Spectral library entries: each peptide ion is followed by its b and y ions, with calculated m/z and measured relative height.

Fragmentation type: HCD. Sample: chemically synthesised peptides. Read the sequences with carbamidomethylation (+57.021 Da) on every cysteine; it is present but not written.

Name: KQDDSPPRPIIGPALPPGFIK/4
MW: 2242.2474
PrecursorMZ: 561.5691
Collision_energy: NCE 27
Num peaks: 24
147.113 4 y(1)
260.197 1 y(2)
281.173 1 y(5) 2+
329.700 51 y(6) 2+
372.188 1 b(3)
386.242 2 y(7) 2+
435.570 4 b(12) 3+
464.287 2 y(4)
467.921 2 b(13) 3+
470.287 3 y(9) 2+
487.215 2 b(4)
491.600 1 b(14) 3+
561.340 40 y(5)
567.799 6 b(10) 2+
574.247 2 b(5)
624.341 7 b(11) 2+
652.852 61 b(12) 2+
658.392 80 y(6)
660.408 6 y(13) 2+
701.378 1 b(13) 2+
736.896 100 b(14) 2+
771.476 5 y(7)
793.438 33 b(15) 2+
842.513 4 y(8)

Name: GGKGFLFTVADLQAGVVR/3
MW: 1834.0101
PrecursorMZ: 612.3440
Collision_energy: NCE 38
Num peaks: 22
115.050 1 b(2)
175.119 38 y(1)
243.145 7 b(3)
274.187 15 y(2)
300.167 7 b(4)
373.256 7 y(3)
404.721 5 b(8) 2+
430.277 69 y(4)
447.235 18 b(5)
501.314 100 y(5)
560.319 46 b(6)
629.373 83 y(6)
707.388 30 b(7)
742.457 55 y(7)
808.435 27 b(8)
857.484 60 y(8)
889.502 4 y(17) 2+
907.504 8 b(9)
928.521 62 y(9)
1027.589 10 y(10)
1093.568 11 b(11)
1128.637 5 y(11)

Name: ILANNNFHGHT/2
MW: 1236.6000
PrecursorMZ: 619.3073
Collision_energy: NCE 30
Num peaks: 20
120.066 7 y(1)
227.175 79 b(2)
257.124 9 y(2)
298.213 11 b(3)
314.146 17 y(3)
412.255 3 b(4)
413.683 4 y(7) 2+
451.205 24 y(4)
470.705 17 y(8) 2+
506.223 47 y(9) 2+
559.778 8 b(10) 2+
562.765 41 y(10) 2+
598.273 10 y(5)
712.316 10 y(6)
826.359 21 y(7)
924.469 3 b(8)
940.402 38 y(8)
981.490 3 b(9)
1011.439 100 y(9)
1124.523 12 y(10)

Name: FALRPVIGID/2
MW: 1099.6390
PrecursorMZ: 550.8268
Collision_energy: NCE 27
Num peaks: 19
134.045 9 y(1)
219.113 7 b(2)
247.129 12 y(2)
293.179 1 b(5) 2+
304.150 6 y(3)
332.197 1 b(3)
342.713 1 b(6) 2+
399.255 2 b(7) 2+
417.234 5 y(4)
427.766 31 b(8) 2+
484.308 7 b(9) 2+
488.298 7 b(4)
613.356 3 y(6)
684.419 14 b(6)
797.503 27 b(7)
854.525 100 b(8)
882.541 11 y(8)
953.578 3 y(9)
967.609 8 b(9)

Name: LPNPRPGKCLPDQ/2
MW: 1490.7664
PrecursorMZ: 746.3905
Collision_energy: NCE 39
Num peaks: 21
147.076 70 y(1)
211.144 23 b(2)
262.103 61 y(2)
325.187 10 b(3)
359.156 100 y(3)
430.759 5 b(8) 2+
472.240 6 y(4)
510.774 16 b(9) 2+
567.316 3 b(10) 2+
578.341 17 b(5)
584.301 7 y(10) 2+
673.356 4 b(12) 2+
689.848 7 y(12) 2+
860.510 15 b(8)
914.440 4 y(8)
1020.541 35 b(9)
1133.625 17 b(10)
1167.594 20 y(10)
1281.637 12 y(11)
1345.704 4 b(12)
1378.690 7 y(12)

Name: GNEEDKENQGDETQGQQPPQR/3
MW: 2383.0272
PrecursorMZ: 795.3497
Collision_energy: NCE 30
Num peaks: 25
172.072 7 b(2)
175.119 6 y(1)
249.145 19 y(4) 2+
301.114 7 b(3)
400.230 12 y(3)
430.157 4 b(4)
497.283 100 y(4)
545.184 3 b(5)
625.342 17 y(5)
673.261 6 b(12) 2+
723.784 3 b(13) 2+
753.400 8 y(6)
802.321 3 b(7)
810.422 40 y(7)
816.324 3 b(15) 2+
880.354 5 b(16) 2+
916.364 5 b(8)
938.480 15 y(8)
944.383 3 b(17) 2+
1039.528 9 y(9)
1044.423 6 b(9)
1216.471 3 b(11)
1340.619 3 y(12)
1345.514 5 b(12)
1446.562 3 b(13)

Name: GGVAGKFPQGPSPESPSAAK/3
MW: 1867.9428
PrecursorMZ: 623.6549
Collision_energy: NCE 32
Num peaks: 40
115.050 4 b(2)
147.113 11 y(1)
214.119 100 b(3)
218.150 10 y(2)
285.156 26 b(4)
289.187 5 y(3)
342.177 6 b(5)
345.177 1 y(7) 2+
357.700 3 b(8) 2+
393.703 83 y(8) 2+
421.730 3 b(9) 2+
437.219 6 y(9) 2+
450.240 4 b(10) 2+
470.272 8 b(6)
473.272 31 y(5)
485.746 19 y(10) 2+
498.767 1 b(11) 2+
514.256 9 y(11) 2+
560.304 33 y(6)
578.286 2 y(12) 2+
617.341 31 b(7)
626.812 41 y(13) 2+
689.346 11 y(7)
700.346 23 y(14) 2+
714.393 4 b(8)
764.394 7 y(15) 2+
786.399 96 y(8)
792.904 58 y(16) 2+
826.407 1 b(18) 2+
828.423 65 y(17) 2+
842.452 16 b(9)
873.431 20 y(9)
877.957 1 y(18) 2+
899.473 16 b(10)
970.484 23 y(10)
1027.505 31 y(11)
1083.558 4 b(12)
1155.564 2 y(12)
1252.617 29 y(13)
1399.685 3 y(14)

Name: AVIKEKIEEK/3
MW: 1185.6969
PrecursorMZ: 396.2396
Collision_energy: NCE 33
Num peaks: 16
147.113 34 y(1)
171.113 31 b(2)
259.645 3 y(4) 2+
276.155 31 y(2)
405.198 28 y(3)
452.261 78 y(7) 2+
456.282 2 b(8) 2+
508.803 55 y(8) 2+
518.282 31 y(4)
541.334 4 b(5)
558.337 11 y(9) 2+
646.377 35 y(5)
669.429 2 b(6)
775.420 100 y(6)
903.515 57 y(7)
1016.599 4 y(8)

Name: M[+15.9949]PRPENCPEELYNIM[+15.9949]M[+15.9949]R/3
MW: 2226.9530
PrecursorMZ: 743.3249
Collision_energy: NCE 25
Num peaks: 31
175.119 5 y(1)
322.154 6 y(2)
371.171 3 b(6) 2+
401.197 7 b(3)
430.194 17 y(6) 2+
451.186 27 b(7) 2+
469.190 24 y(3)
486.736 8 y(7) 2+
499.713 3 b(8) 2+
551.257 2 y(8) 2+
564.234 39 b(9) 2+
582.274 19 y(4)
627.292 9 b(5)
628.755 100 b(10) 2+
664.305 25 y(10) 2+
685.297 48 b(11) 2+
696.317 60 y(5)
741.335 21 b(6)
744.320 3 y(11) 2+
766.829 14 b(12) 2+
823.851 9 b(13) 2+
859.380 85 y(6)
880.393 17 b(14) 2+
901.365 69 b(7)
972.464 30 y(7)
1101.507 24 y(8)
1127.461 12 b(9)
1230.549 6 y(9)
1256.503 26 b(10)
1327.602 10 y(10)
1369.588 15 b(11)

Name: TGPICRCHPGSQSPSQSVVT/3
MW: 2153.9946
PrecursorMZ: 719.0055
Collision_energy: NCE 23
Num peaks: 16
110.071 1 imm. H
120.066 6 y(1)
219.134 26 y(2)
318.202 1 y(3)
405.234 1 y(4)
540.247 1 b(9) 2+
676.303 3 b(12) 2+
717.378 1 y(7)
719.819 23 b(13) 2+
811.862 6 b(15) 2+
875.891 18 b(16) 2+
919.407 40 b(17) 2+
968.941 100 b(18) 2+
982.435 4 b(8)
1018.475 15 b(19) 2+
1438.631 1 b(13)

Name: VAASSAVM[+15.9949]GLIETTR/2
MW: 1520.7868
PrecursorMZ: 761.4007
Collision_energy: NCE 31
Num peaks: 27
171.113 65 b(2)
175.119 7 y(1)
242.150 29 b(3)
276.167 7 y(2)
329.182 9 b(4)
377.214 25 y(3)
416.214 11 b(5)
468.745 5 y(8) 2+
487.251 20 b(6)
506.257 44 y(4)
518.279 7 y(9) 2+
553.797 2 y(10) 2+
586.320 6 b(7)
597.313 1 y(11) 2+
619.341 43 y(5)
676.348 2 y(13) 2+
732.425 14 y(6)
733.355 1 b(8)
789.446 100 y(7)
903.460 3 b(10)
936.482 92 y(8)
1035.550 54 y(9)
1106.587 32 y(10)
1193.620 32 y(11)
1280.651 26 y(12)
1351.689 15 y(13)
1422.726 3 y(14)

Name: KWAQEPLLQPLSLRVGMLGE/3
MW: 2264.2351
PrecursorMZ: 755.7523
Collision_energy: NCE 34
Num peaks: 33
148.060 46 y(1)
205.082 58 y(2)
315.182 4 b(2)
318.166 22 y(3)
322.164 7 b(5) 2+
370.690 24 b(6) 2+
427.232 6 b(7) 2+
449.206 3 y(4)
483.774 4 b(8) 2+
506.228 2 y(5)
514.277 7 b(4)
547.803 2 b(9) 2+
586.329 25 y(11) 2+
596.330 3 b(10) 2+
605.296 4 y(6)
643.320 44 b(5)
650.358 3 y(12) 2+
740.373 7 b(6)
761.397 11 y(7)
830.980 5 b(14) 2+
853.457 71 b(7)
874.482 11 y(8)
880.515 2 b(15) 2+
909.025 2 b(16) 2+
961.514 47 y(9)
966.541 33 b(8)
974.545 6 b(17) 2+
1031.088 3 b(18) 2+
1059.598 2 b(19) 2+
1074.598 15 y(10)
1094.599 18 b(9)
1171.650 100 y(11)
1299.709 2 y(12)